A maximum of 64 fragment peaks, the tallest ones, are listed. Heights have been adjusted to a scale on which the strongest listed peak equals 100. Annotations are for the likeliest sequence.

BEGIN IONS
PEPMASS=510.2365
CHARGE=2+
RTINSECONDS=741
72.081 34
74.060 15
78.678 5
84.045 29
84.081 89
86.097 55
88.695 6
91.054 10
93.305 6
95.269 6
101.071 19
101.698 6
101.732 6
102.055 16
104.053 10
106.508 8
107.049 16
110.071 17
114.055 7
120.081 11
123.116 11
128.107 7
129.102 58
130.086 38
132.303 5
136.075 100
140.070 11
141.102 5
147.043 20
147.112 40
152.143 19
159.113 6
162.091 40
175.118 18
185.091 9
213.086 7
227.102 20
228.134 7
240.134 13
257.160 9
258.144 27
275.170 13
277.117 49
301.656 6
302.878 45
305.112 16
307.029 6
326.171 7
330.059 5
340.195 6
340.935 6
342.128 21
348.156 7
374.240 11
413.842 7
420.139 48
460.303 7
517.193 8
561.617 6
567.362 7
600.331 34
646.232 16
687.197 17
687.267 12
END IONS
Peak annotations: 147.112: y1 +K, 275.170: y2 +Q, 374.240: y3 +V, 600.331: y5 +PE, 305.112: b2 +[Delta:H(2)C(2)]-YD, 420.139: b3 +D, 517.193: b4 +P, 646.232: b5 +E, 129.102: y1-18, 130.086: y1-17, 257.160: y2-18, 258.144: y2-17, 162.091: a1, 277.117: a2, 326.171: internal PEV, 342.128: internal DPE, 72.081: immonium V, 84.045: immonium E-18, 84.081: immonium K-17, 101.071: immonium Q, 102.055: immonium E, 136.075: immonium Y
Proposed peptide: [Delta:H(2)C(2)]-YDDPEVQK - 90%
PTMs: an acetaldehyde adduct on the N-terminus; Calculated monoisotopic mass: 1018.4607 Da; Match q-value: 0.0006; Protein match: Stress-70 protein, mitochondrial (Hspa9, P38647); Precursor neutral mass: 1018.458 Da; Stretches of unproven order: Y1-D2

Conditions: Source species: Mus musculus. Sample details: genotype: wild type; treatment: IgG control pull-down. Enzyme: trypsin. Fragmentation by HCD; spectra measured on Q Exactive.